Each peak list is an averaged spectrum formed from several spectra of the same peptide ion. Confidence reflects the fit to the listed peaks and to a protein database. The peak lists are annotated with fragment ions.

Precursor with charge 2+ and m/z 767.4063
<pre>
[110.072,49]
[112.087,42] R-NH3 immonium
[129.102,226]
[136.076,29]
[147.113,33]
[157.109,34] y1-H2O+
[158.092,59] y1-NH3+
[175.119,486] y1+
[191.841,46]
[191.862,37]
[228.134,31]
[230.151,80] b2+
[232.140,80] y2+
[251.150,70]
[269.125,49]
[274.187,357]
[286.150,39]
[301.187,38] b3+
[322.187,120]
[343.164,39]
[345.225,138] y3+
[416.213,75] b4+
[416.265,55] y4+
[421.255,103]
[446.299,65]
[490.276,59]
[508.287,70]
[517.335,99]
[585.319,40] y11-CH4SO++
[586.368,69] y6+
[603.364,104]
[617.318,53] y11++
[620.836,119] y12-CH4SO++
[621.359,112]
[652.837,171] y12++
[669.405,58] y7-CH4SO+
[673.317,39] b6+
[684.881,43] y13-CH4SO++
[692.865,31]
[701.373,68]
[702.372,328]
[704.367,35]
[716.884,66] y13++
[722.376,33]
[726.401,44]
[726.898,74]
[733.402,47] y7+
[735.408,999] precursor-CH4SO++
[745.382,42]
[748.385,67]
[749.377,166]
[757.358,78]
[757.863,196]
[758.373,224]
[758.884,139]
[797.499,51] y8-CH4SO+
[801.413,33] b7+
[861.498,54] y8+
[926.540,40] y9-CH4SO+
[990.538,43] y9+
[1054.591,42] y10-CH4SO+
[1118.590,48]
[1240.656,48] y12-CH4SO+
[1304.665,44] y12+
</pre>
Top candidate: TKADQEKM[+15.9949]GLALGR (prob. 0.99)
Mods: oxidation on M8
Chemical formula: C63H112N20O22S
Matched intensity: 49%
Bonds covered: 12 of 13
Protein match: Elongation factor G (fusA, P0A6M8)

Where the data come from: In terms of species, the sample is from Escherichia coli. Dissociation method: HCD.